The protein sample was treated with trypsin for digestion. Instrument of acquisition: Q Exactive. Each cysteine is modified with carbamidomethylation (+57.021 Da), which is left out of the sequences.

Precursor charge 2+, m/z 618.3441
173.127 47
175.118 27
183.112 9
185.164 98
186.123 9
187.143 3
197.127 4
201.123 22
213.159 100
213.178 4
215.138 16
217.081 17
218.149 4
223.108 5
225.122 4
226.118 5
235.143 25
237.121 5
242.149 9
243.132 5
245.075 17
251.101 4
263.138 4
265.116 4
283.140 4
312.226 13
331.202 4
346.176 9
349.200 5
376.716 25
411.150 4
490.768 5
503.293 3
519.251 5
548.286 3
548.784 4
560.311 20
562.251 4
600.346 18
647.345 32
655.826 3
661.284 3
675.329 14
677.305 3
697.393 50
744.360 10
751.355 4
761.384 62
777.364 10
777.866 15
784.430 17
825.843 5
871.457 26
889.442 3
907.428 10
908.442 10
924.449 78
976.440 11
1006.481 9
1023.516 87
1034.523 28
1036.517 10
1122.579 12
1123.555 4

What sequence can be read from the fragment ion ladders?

The precursor ion at m/z 618.3441 carries charge 2+, so its neutral mass is 1234.674 Da.

y ladder (C-terminus first), start = water + proton (19.018):
y1 175.118: +156.100 = R
y? 503.293: +328.175 = a gap, left open
y? 560.311: +57.018 = G
y? 647.345: +87.034 = S
y? 761.384: +114.039 = N
y? 924.449: +163.065 = Y
y? 1023.516: +99.067 = V
y? 1122.579: +99.063 = V
Intact peptide (MH+) less the final y ion: 113.10 = L/I

b series | from N-terminus | start H+ (1.007):
b2 213.159: +212.152 = possibly L/I + V
b3 312.226: +99.067 = V

Combined: LVVYNSG{328.175}R. These steps give only the mass of each gap. I and L are not distinguished.

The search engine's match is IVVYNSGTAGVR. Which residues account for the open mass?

328.175 = TAGV (calculated 328.175)
Peptide mass: 1234.667 Da (calculated).

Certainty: good
Assignments:
- 175.118: y1
- 185.164: a2
- 213.159: b2
- 235.143: int(VY-28)
- 263.138: int(VY)
- 312.226: b3
- 503.293: y5
- 560.311: y6
- 647.345: y7
- 744.360: y8-17
- 761.384: y8
- 907.428: y9-17
- 924.449: y9
- 1006.481: y10-17
- 1023.516: y10
- 1122.579: y11